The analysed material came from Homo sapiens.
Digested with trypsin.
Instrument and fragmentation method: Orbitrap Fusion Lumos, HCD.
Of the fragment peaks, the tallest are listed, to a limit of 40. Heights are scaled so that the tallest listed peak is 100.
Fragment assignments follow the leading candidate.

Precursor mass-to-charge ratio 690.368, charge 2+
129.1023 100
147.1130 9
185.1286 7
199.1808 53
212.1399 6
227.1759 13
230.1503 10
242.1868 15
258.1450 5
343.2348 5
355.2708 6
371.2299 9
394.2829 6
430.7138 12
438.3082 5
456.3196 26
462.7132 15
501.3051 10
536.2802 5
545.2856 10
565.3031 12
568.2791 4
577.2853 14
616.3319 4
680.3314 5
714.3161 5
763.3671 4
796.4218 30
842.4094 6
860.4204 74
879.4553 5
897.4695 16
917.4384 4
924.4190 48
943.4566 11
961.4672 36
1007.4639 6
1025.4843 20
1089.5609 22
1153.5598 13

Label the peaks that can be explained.
147.1130: y1 | 565.3031: y5 | 680.3314: y6 | 924.4190: y8 | 462.7132: y8++ | 1153.5598: y10 | 577.2853: y10++ | 227.1759: b2 | 355.2708: b3 | 456.3196: b4 | 129.1023: y1-H2O | 242.1868: y2-H2O | 343.2348: y3-H2O | 501.3051: y5-CH4SO | 616.3319: y6-CH4SO | 763.3671: y7-CH4SO | 860.4204: y8-CH4SO | 430.7138: y8-CH4SO++ | 961.4672: y9-CH4SO | 1007.4639: y9-H2O | 1089.5609: y10-CH4SO | 545.2856: y10-CH4SO++ | 568.2791: y10-H2O++ | 438.3082: b4-H2O | 199.1808: a2

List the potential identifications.
  IIKTPM(ox)DM(ox)GTIK	high, 99%

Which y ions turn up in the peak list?
y1, y5, y6, y8 and y10.

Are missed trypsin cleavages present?
The number of missed sites is 1: after K3.